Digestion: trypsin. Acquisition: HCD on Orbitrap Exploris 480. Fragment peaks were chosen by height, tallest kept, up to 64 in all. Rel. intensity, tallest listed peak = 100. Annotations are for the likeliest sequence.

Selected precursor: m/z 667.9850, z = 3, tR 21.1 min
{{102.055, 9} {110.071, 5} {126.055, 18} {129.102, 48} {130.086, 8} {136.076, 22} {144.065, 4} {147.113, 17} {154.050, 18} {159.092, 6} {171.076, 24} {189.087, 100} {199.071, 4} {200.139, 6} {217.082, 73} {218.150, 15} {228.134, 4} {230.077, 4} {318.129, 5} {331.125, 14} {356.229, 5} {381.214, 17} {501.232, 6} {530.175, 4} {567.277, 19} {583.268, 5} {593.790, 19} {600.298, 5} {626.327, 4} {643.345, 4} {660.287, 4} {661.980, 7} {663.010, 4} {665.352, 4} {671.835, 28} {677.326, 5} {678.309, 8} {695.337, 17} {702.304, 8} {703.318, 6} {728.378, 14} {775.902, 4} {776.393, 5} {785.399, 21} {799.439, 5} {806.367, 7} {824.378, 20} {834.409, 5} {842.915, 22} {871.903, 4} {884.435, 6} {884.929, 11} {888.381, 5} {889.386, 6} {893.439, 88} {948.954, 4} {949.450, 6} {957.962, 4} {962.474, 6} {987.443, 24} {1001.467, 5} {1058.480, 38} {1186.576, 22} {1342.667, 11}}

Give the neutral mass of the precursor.
In daltons, 2000.933, from (m/z − 1.00728) × 3.

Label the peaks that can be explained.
{"y1": 147.113, "y2": 218.150, "y3": 381.214, "y5": 567.277, "y6": 695.337, "y7": 824.378, "y8": 987.443, "y9": 1058.480, "y10": 1186.576, "y10++": 593.790, "y12": 1342.667, "y12++": 671.835, "y13++": 728.378, "y14++": 785.399, "y15++": 842.915, "y16++": 893.439, "y17++": 957.962, "b2": 217.082, "b3": 318.129, "b6": 660.287, "y1-H2O": 129.102, "y1-NH3": 130.086, "y2-H2O": 200.139, "y6-H2O": 677.326, "y6-NH3": 678.309, "y7-H2O": 806.367, "y14-H2O++": 776.393, "y16-H2O++": 884.435, "y16-NH3++": 884.929, "y17-H2O++": 948.954, "y17-NH3++": 949.450, "b2-H2O": 199.071, "b5-NH3": 530.175, "a2": 189.087, "precursor-H2O+++": 661.980, "int. NL": 228.134, "int. DN": 230.077, "int. TDN": 331.125, "int. GVKA": 356.229, "immonium E": 102.055, "immonium Y": 136.076}

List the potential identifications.
SETDNLGVKAYEQGEYAK (confidence 0.99)

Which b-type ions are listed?
b2, b3 and b6.

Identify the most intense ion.
Ion: a2. m/z: 189.087. Corresponds to the first 2 residues (SE), charge 1+, minus CO.

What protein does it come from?
TPR repeat-containing protein (Amuc_1776, B2UMN8), residues 578 to 595.

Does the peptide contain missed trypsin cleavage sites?
Number missed: 1, directly after K9.